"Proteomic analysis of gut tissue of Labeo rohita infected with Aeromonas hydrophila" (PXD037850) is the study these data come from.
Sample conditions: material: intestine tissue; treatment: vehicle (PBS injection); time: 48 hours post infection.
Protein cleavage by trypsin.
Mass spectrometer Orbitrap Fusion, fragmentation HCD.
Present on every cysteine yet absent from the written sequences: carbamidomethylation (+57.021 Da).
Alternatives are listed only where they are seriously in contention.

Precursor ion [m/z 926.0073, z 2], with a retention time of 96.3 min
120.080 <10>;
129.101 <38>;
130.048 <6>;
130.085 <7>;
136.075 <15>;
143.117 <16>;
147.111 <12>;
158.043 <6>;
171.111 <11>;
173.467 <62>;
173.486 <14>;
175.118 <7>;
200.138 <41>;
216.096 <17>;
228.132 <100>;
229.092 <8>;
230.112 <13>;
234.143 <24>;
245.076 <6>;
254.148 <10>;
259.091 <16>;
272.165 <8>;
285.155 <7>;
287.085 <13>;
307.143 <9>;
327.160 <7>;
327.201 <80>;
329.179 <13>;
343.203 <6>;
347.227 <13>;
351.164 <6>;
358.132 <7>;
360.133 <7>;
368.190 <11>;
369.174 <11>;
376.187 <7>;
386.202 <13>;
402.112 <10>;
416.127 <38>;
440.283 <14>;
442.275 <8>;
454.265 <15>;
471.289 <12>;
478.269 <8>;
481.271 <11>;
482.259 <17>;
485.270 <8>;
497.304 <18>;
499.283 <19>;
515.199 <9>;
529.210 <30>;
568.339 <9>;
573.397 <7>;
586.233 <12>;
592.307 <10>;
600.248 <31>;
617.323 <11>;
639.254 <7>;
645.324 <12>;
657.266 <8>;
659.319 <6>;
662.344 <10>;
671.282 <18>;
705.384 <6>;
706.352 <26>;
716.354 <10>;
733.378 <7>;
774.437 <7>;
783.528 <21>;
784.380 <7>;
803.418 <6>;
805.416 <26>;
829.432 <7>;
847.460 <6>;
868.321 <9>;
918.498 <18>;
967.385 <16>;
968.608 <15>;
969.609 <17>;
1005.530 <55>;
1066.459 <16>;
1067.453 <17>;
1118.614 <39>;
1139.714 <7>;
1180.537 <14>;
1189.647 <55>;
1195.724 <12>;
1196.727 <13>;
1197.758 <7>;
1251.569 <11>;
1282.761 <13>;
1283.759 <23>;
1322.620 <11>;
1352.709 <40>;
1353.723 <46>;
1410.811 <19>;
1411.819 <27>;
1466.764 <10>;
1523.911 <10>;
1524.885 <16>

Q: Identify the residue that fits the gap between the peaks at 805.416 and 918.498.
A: The separation is 113.082, consistent with leucine or isoleucine (L/I) at residue mass 113.084.

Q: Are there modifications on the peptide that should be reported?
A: No modifications to list.

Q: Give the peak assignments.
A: y1 +K at 147.11 | y2 +S at 234.14 | y3 +I at 347.23 | y4 +M at 478.27 | y5 +N at 592.31 | y6 +N at 706.35 | y7 +V at 805.42 | y8 +L at 918.50 | y9 +S at 1005.53 | y10 +L at 1118.61 | y11 +A at 1189.65 | y12 +Y at 1352.71 | b2 +GL at 171.11 | b4 +TN at 386.20 | b5 +L at 499.28 | b6 +Y at 662.34 | b7 +A at 733.38 | y1-H2O at 129.10 | y1-NH3 at 130.09 | b3-H2O at 254.15 | b4-H2O at 368.19 | b4-NH3 at 369.17 | b5-H2O at 481.27 | b5-NH3 at 482.26 | b6-NH3 at 645.32 | b7-NH3 at 716.35 | b8-NH3 at 829.43 | a2 at 143.12 | a5 at 471.29 | a7 at 705.38 | internal-LVN at 327.20 | internal-LTN at 329.18 | internal-NNM at 360.13 | imm Y at 136.08 | y12+i at 1353.72

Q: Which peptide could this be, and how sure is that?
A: GLTNLYALSLVNNMISK
Probability correct: 99%

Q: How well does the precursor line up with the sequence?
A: Error +1.6 ppm vs. calculated m/z 926.0059.

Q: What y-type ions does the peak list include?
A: y1, y2, y3, y4, y5, y6, y7, y8, y9, y10, y11 and y12.

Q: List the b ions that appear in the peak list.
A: b2, b4, b5, b6 and b7.

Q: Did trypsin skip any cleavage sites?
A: The peptide contains none.